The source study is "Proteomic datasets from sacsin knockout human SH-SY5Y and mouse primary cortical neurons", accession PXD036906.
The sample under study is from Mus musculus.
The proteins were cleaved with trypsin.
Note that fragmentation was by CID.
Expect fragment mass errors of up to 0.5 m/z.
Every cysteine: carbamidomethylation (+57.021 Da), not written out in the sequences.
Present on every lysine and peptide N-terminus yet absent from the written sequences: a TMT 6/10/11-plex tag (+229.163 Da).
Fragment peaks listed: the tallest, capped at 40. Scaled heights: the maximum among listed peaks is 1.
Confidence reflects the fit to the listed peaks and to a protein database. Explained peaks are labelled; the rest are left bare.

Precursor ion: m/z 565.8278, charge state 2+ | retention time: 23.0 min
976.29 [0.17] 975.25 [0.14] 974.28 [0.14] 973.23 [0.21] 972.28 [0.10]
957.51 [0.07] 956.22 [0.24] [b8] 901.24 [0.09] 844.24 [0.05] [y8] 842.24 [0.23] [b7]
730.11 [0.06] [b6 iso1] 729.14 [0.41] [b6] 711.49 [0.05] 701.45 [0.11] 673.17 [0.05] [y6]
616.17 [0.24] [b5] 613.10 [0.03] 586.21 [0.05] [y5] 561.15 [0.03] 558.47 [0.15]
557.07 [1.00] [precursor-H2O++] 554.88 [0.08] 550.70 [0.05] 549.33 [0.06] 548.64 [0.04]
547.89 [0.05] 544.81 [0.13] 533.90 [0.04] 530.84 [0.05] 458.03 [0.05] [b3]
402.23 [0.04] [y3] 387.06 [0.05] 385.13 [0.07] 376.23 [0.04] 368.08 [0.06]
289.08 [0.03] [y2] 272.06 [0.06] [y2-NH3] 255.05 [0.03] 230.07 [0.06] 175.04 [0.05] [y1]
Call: GGNSAILNR - 0.99
Formula: C44[13C]4H84N15[15N]O15; Calculated monoisotopic mass: 1129.6407 Da; Explained intensity: 55%; Backbone bonds with an ion: 7 of 8; Organism: Mus musculus; Residues whose order the peaks leave open: G2-N3